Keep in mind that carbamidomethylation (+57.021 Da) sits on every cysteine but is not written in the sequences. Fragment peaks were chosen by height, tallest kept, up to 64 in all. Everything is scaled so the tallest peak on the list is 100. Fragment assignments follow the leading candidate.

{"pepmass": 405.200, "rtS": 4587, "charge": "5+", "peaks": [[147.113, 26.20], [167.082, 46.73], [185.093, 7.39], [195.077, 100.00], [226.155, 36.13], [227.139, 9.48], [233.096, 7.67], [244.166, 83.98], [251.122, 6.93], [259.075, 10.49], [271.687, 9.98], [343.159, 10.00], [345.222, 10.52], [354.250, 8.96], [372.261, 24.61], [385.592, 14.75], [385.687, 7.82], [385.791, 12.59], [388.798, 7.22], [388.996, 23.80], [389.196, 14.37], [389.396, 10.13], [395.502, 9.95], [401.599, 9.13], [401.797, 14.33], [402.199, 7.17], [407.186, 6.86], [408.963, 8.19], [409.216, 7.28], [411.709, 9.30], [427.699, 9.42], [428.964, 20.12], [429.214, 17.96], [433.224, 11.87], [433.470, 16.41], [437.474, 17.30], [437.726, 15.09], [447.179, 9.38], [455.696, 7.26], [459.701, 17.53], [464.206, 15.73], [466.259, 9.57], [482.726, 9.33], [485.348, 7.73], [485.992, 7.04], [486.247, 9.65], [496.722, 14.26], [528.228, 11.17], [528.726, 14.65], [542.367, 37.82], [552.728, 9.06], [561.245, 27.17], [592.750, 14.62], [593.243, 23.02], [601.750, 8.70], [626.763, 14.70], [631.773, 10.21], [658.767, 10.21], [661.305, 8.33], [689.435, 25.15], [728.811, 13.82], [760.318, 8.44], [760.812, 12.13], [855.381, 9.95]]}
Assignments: 147.113 (y1), 244.166 (y2), 372.261 (y3), 485.348 (y4), 542.367 (y5), 271.687 (y5 2+), 689.435 (y6), 345.222 (y6 2+), 601.750 (b9 2+), 226.155 (y2-H2O), 227.139 (y2-NH3), 354.250 (y3-H2O), 466.259 (y8-H2O 2+), 259.075 (b2-NH3), 459.701 (b7-H2O 2+), 528.228 (b8-H2O 2+), 528.726 (b8-NH3 2+), 592.750 (b9-H2O 2+), 593.243 (b9-NH3 2+), 658.767 (b10-NH3 2+), 760.318 (b12-H2O 2+), 760.812 (b12-NH3 2+), 401.599 (prec-H2O 5+), 401.797 (prec-NH3 5+)
Peptide: QM[+15.9949]NQRFDHEMFGLKPK
Assignment confidence: 85%
Mods: oxidation on M2
Chemical formula: C88H136N26O25S2
Intensity explained: 43%
Backbone bonds with an ion: 7 of 15
Protein: Flavin-containing monooxygenase 5 (Fmo5, P97872)
Protein positions: 260-275
Protein's organism: Mus musculus
Order not shown by the fragments: Q1-E9

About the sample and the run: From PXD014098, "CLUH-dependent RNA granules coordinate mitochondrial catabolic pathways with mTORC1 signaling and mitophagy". Derived from Mus musculus. Proteins were proteolysed with trypsin. Spectra were recorded on Q Exactive using HCD fragmentation.